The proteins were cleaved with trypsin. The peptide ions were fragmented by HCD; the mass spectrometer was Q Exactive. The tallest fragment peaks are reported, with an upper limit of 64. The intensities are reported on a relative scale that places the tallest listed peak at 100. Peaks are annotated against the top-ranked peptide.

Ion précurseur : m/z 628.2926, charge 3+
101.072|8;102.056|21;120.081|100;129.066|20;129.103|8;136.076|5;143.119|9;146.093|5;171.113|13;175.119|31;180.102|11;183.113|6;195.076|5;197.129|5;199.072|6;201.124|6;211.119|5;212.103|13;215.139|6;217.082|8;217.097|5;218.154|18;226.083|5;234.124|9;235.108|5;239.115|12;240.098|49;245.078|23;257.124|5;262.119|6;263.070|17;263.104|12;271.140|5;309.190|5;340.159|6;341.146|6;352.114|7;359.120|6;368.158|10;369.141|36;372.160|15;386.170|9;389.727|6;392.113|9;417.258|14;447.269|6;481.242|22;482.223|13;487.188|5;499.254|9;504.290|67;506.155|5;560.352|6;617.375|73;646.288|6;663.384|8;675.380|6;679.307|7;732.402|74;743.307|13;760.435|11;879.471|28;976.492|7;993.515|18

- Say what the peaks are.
  y1 +R at 175.119 | y2 +K(+114.04) at 417.258 | y3 +S at 504.290 | y4 +L at 617.375 | y4++ at 309.190 | y5 +D at 732.402 | y6 +F at 879.471 | y7 +N at 993.515 | b2 +QQ at 257.124 | b3 +E at 386.170 | b4 +L at 499.254 | b5 +M(+15.99) at 646.288 | y7-NH3 at 976.492 | b2-H2O at 239.115 | b2-NH3 at 240.098 | b3-H2O at 368.158 | b3-NH3 at 369.141 | b4-H2O at 481.242 | b4-NH3 at 482.223 | b6-H2O at 743.307 | a1 at 101.072 | int(LS-H2O) at 183.113 | int(LS) at 201.124 | int(DE-CO) at 217.082 | int(NF-CO) at 234.124 | int(FD-CO) at 235.108 | int(DE) at 245.078 | int(NF) at 262.119 | int(M(+15.99)D) at 263.070 | int(FD) at 263.104 | int(DEN) at 359.120 | int(M(+15.99)DE) at 392.113 | int(M(+15.99)DEN) at 506.155 | Imm-E at 102.056 | Imm-F at 120.081

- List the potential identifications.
  QQELM(+15.99)DENFDLSK(+114.04)R, probability 0.99

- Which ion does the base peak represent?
  The annotation at m/z 120.081 is Imm-F, which stands for the immonium ion of phenylalanine.

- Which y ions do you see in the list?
  y1, y2, y3, y4, y5, y6 and y7.

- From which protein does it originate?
  Calcium-binding and coiled-coil domain-containing protein 2 (CALCOCO2, Q13137), residues 300 to 313.